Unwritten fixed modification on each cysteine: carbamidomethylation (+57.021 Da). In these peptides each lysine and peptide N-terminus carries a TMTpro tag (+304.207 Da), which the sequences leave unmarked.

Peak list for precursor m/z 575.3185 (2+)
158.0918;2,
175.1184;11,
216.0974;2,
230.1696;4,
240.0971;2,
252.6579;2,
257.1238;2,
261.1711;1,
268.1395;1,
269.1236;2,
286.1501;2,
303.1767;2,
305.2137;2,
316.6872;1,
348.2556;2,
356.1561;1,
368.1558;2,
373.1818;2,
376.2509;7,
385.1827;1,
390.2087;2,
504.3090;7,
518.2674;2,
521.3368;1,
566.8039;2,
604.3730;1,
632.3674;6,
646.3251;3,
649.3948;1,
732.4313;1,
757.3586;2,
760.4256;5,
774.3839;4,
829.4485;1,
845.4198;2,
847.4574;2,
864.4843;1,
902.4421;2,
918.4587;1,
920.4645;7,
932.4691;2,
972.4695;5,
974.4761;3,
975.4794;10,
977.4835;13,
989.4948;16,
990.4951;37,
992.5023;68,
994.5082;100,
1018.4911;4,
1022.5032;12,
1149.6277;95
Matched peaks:
* 175.1184 = y1 +R
* 303.1767 = y2 +Q
* 390.2087 = y3 +S
* 518.2674 = y4 +Q
* 646.3251 = y5 +Q
* 774.3839 = y6 +Q
* 376.2509 = b1 +A
* 504.3090 = b2 +Q
* 632.3674 = b3 +Q
* 760.4256 = b4 +Q
* 847.4574 = b5 +S
* 158.0918 = y1-NH3
* 286.1501 = y2-NH3
* 373.1818 = y3-NH3
* 757.3586 = y6-NH3
* 829.4485 = b5-H2O
* 348.2556 = a1
* 604.3730 = a3
* 732.4313 = a4
* 566.8039 = precursor-NH3++
* 1149.6277 = precursor
* 305.2137 = tag ion
Matches:
#1 AQQQSQR: 0.90
Modifications: only the fixed ones | Molecular formula: C40[13C]7H81N15[15N]2O16 | Monoisotopic mass: 1148.6223 Da | Error: +0.2 ppm | Matched intensity: 35% | Protein match: Ubiquitin-conjugating enzyme E2 J1 (Ube2j1, Q9JJZ4) | Position in protein: 257-263 | Protein's organism: Mus musculus | Residues the ladder does not order: none

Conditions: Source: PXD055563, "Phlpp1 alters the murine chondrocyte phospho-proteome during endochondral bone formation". Sample: Mus musculus. Recorded for this sample: material: chondrocytes; extract: total protein (unenriched); fraction: 05. Proteins were cut into peptides with trypsin. Run on Orbitrap Fusion Lumos.